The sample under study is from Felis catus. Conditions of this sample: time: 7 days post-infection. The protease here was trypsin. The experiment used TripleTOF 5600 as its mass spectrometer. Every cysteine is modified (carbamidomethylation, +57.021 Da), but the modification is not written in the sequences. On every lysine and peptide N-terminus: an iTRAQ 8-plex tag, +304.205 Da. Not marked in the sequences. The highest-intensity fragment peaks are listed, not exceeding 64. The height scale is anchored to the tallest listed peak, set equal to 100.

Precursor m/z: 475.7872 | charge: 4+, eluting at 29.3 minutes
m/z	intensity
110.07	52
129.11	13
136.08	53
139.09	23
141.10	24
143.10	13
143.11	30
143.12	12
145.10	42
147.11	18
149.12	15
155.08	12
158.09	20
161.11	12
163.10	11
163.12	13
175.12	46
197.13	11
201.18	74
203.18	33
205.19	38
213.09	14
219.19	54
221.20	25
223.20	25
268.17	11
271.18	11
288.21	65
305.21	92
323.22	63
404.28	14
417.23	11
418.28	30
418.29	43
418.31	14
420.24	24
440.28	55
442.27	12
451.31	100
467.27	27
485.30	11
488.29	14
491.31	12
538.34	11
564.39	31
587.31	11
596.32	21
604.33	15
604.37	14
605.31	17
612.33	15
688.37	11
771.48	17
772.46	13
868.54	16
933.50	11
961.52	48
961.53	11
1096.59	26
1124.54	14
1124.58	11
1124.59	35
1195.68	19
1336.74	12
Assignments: 136.08 is imm Y | 305.21 is intact tag | 418.29 is b1 | 451.31 is y1 | 564.39 is y2 | 612.33 is b7^2 | 961.52 is b5 | 1096.59 is a6 | 1124.59 is b6 | 1336.74 is b8
Possible peptides:
  LEREEYVLLK | 99%
Calculated mass: 1899.1291 Da | Explained intensity: 27% | Backbone bonds with an ion: 6 of 9 | From protein: Estrogen related receptor alpha (ESRRA, A0ABI7YQG9) | Residues: 404-413 | Taxon: Felis catus | Observed mass: 1899.120 Da | Order not shown by the fragments: E2-E5